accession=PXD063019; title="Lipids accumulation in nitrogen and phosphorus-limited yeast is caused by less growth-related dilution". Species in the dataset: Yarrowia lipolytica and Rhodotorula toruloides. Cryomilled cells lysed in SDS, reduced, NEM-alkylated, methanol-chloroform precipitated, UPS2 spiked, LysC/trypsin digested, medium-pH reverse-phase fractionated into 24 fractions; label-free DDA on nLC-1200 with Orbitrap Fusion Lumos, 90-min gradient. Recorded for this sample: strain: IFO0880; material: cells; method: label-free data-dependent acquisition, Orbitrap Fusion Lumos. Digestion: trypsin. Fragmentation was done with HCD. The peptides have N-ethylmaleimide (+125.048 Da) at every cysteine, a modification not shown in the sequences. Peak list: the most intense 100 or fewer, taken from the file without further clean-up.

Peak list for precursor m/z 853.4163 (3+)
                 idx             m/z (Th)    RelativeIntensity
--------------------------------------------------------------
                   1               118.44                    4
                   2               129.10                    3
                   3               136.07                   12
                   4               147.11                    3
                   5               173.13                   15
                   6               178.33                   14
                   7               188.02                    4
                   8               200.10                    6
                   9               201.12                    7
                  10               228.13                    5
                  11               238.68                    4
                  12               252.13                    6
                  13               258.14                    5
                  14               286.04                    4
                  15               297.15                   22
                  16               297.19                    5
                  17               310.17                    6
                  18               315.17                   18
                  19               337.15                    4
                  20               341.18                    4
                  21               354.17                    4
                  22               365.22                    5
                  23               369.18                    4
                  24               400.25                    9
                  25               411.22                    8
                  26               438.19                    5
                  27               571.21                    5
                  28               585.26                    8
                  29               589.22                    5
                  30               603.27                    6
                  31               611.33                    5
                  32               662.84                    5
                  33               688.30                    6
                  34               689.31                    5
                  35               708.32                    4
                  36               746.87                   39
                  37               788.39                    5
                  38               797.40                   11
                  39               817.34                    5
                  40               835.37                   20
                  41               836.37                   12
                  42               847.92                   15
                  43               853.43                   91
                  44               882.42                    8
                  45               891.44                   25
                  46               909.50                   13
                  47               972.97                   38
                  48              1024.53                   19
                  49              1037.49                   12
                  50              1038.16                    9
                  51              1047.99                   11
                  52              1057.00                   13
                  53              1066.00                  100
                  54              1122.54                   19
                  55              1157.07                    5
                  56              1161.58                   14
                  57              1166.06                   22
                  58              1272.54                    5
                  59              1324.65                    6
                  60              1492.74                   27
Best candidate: GGISLGEYSTTPAYHN[Deamidated]GQLSLTYK
Probability correct: 0.99
Molecular formula: C114H172N28O39
Calculated monoisotopic mass: 2557.2336 Da
Share of listed intensity explained: 62%
Cleavages seen: 16 of 23
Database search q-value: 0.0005
Measured neutral mass: 2557.227 Da
Order taken from the database: G1-I3, P12-A13, G17-L21
Interpreted peaks: 129.10 y1-H2O, 136.07 immonium Y, 147.11 y1, 173.13 int. IS-CO, 201.12 int. IS, 228.13 b3, 258.14 int. GIS, 297.15 b4-H2O, 310.17 y2, 315.17 b4, 411.22 y3, 746.87 y13++, 788.39 y14-H2O++, 797.40 y14++, 847.92 y15++, 891.44 y16++, 909.50 y8, 972.97 y17++, 1024.53 y9, 1037.49 y18++, 1057.00 y19-H2O++, 1066.00 y19++, 1122.54 y20++, 1161.58 y10, 1166.06 y21++, 1324.65 y11, 1492.74 y13